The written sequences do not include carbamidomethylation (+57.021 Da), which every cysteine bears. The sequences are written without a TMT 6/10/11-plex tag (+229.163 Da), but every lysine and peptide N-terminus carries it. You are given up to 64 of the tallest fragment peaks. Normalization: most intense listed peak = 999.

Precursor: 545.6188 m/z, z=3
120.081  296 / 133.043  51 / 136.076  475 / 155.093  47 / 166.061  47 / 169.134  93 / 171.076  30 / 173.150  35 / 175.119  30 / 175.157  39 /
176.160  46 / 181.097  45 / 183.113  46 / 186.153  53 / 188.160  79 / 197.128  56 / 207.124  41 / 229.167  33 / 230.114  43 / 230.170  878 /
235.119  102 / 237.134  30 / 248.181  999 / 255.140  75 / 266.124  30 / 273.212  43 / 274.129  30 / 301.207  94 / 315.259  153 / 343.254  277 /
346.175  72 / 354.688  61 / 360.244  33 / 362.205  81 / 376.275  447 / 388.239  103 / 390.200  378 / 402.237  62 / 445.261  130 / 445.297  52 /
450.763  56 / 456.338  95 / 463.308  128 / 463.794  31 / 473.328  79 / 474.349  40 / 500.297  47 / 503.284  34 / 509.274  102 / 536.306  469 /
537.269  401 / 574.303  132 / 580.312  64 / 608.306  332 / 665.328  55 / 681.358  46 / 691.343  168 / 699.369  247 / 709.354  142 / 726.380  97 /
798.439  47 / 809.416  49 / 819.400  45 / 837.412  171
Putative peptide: CFATQVYCK (0.99)
Chemical formula: C67[13C]8H117N15[15N]2O19S2; Intensity explained: 56%; Backbone bonds with an ion: 8 of 8; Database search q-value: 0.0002; Protein: Uricase (Uox, P25688); Location: 188-196; Organism: Mus musculus; Observed mass: 1633.835 Da; Order not shown by the fragments: none
Fragment matches:
230.170  whole tag
136.076  imm. Y
536.306  y2
376.275  y1
537.269  b2
390.200  b1
608.306  b3
120.081  imm. F
699.369  y3
837.412  b5
691.343  b4-H2O
709.354  b4
509.274  a2
362.205  a1
580.312  a3
133.043  imm. C(cam)
809.416  a5
798.439  y4
681.358  y3-H2O
819.400  b5-H2O
230.114  TQ internal

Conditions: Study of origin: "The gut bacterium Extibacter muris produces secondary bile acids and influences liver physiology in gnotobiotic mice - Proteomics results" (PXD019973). Sample origin: Mus musculus. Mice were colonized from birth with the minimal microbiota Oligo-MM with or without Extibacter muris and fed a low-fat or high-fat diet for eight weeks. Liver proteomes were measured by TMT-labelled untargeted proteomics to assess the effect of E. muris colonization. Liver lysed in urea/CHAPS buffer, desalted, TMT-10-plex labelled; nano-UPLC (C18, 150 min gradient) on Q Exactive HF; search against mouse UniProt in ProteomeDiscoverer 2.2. Recorded for this sample: material: liver. The proteins were cleaved with trypsin. Data acquired on Q Exactive HF.